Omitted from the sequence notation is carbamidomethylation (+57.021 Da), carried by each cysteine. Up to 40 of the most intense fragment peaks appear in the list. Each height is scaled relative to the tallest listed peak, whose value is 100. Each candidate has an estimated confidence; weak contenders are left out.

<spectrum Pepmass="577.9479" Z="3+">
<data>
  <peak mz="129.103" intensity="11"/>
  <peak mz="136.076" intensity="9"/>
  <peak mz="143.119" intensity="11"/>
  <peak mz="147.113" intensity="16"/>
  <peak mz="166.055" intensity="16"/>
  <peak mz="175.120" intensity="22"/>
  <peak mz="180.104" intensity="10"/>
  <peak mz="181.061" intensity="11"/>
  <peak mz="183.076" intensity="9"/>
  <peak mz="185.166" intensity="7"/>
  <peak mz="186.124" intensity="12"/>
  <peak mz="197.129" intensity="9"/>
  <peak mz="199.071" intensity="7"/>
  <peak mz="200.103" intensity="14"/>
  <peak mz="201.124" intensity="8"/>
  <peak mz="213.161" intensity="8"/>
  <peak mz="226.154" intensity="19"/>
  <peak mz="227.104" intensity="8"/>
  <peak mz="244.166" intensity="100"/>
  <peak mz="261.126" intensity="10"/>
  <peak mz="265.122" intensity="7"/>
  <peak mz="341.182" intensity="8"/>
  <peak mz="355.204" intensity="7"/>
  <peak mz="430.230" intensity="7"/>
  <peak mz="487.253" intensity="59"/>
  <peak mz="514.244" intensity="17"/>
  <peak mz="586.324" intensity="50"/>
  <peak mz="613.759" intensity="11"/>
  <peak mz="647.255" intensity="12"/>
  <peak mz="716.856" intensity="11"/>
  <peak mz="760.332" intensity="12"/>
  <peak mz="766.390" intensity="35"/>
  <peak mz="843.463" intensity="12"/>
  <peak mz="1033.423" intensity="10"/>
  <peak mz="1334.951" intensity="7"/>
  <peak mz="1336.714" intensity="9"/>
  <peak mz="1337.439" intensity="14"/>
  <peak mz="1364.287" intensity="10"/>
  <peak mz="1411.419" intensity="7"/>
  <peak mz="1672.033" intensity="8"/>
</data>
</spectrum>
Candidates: {"GKDECGIESGIVGGEPK": 0.99}
Modified residues: only the fixed ones
Elemental formula: C71H118N20O28S
Monoisotopic mass: 1730.8145 Da
Mass error: +4.2 ppm
Matched intensity: 53%
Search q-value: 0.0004
Taxon: Mytilus galloprovincialis
Neutral mass: 1730.822 Da
What each peak is:
129.103 y1-H2O
147.113 y1
185.166 internal-IV-CO
186.124 b2
213.161 internal-IV
226.154 y2-H2O
227.104 internal-EP
244.166 y2
430.230 y4
487.253 y5
586.324 y6
760.332 b7
843.463 y9
1033.423 b10

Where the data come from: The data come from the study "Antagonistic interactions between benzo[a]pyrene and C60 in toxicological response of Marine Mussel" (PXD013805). Sample source (organism): Mytilus galloprovincialis. Conditions of this sample: material: digestive gland. The digestion used trypsin. The instrument in this experiment was LTQ Orbitrap Velos.